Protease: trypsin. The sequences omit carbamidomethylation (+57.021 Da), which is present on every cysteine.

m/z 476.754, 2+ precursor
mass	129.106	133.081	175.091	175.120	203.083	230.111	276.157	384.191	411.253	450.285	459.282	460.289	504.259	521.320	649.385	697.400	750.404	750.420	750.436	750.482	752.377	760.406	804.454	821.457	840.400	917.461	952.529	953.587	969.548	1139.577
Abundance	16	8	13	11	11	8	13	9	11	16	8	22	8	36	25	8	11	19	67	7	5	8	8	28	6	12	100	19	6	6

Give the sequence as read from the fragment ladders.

The precursor, m/z 476.754 with charge state 2+, has neutral mass 951.493 Da.

y ladder, starting at 19.018 for water plus a proton, read from the C-terminus:
y1 175.120: +156.102 = R
y3 450.285: +275.165 = possibly F + K (order not shown)
y4 521.320: +71.035 = A
y5 649.385: +128.065 = Q
y6 750.420: +101.035 = T
y7 821.457: +71.037 = A
Subtracting the last y ion from MH+: 131.04 = M

So far the sequence reads MATQA{275.165}R, with masses in place of the unread parts.

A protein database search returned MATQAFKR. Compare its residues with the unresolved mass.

The gap of 275.165 is FK, calculated 275.163.
Whole peptide: calculated 951.496 Da, measured 951.493.

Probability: 0.99
Peak annotations: y1 at 175.12, y3 at 450.29, y4 at 521.32, y5 at 649.39, y6 at 750.42, y7 at 821.46, b2 at 203.08, a2 at 175.09